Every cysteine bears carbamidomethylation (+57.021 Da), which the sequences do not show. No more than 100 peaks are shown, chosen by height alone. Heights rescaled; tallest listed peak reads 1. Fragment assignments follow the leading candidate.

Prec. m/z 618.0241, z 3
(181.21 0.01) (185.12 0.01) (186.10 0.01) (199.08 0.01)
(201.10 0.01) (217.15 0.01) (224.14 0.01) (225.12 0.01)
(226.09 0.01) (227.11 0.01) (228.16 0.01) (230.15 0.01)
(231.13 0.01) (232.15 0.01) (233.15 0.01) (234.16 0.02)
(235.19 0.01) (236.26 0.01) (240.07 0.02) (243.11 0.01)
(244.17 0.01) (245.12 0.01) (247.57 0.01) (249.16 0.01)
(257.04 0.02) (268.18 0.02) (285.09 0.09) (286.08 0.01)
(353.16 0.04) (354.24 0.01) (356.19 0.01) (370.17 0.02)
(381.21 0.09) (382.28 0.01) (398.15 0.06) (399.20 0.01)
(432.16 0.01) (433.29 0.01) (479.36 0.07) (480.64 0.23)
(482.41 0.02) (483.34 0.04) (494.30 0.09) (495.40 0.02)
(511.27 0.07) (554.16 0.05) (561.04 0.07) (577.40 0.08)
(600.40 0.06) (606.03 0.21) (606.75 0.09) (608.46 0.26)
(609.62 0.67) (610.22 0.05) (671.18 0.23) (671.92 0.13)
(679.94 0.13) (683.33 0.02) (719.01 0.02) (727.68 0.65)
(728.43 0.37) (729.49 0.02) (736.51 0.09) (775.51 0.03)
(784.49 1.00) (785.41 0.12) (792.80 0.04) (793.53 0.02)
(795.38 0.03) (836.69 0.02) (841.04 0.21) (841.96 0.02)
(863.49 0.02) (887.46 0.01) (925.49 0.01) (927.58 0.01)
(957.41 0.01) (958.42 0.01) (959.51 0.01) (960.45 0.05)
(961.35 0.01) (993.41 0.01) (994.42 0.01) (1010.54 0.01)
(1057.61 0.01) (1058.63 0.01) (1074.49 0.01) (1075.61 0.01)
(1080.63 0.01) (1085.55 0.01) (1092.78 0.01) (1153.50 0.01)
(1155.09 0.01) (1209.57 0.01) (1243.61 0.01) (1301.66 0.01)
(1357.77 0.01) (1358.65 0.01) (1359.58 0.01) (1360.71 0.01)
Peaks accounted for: a3 at 257.04 | b3 at 285.09 | y8+++ at 353.16 | y3 at 381.21 | y3 M+1 at 382.28 | a5 at 483.34 | y4 at 494.30 | y4 M+1 at 495.40 | b5 at 511.27 | y14+++ at 561.04 | y9++ at 577.40 | b12++ at 679.94 | y12-H2O++ at 719.01 | y12++ or b13-H2O++ at 727.68 | b13++ at 736.51 | y13-H2O++ at 775.51 | y13++ at 784.49 | b14++ at 792.80 | y6 at 795.38 | y14++ at 841.04
Top hit: GNIIISTPEK[Label:2H(4)]WDILSR[Label:13C(6)] (confident, 99%)
Modifications: a SILAC label on K10 and a heavy SILAC label on R16
Chemical formula: C77[13C]6H132[2H]4N22O25
Monoisotopic mass: 1851.0499 Da
Backbone bonds with an ion: 9 of 15
Protein match: U5 small nuclear ribonucleoprotein 200 kDa helicase (SNRNP200, O75643)
Taxon: Homo sapiens
Order not shown by the fragments: G1-N2, S6-T7, E9-K10, W11-D12, S15-R16

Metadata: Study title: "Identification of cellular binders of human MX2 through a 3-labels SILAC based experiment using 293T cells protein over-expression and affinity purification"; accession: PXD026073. In terms of species, the sample is from Homo sapiens. Sample details: strain: 293T; material: cell lysate; extract: streptavidin affinity purification. Protein digestion was performed with trypsin. Instrument of acquisition: LTQ Orbitrap Velos. Expect fragment mass errors of up to 0.5 m/z.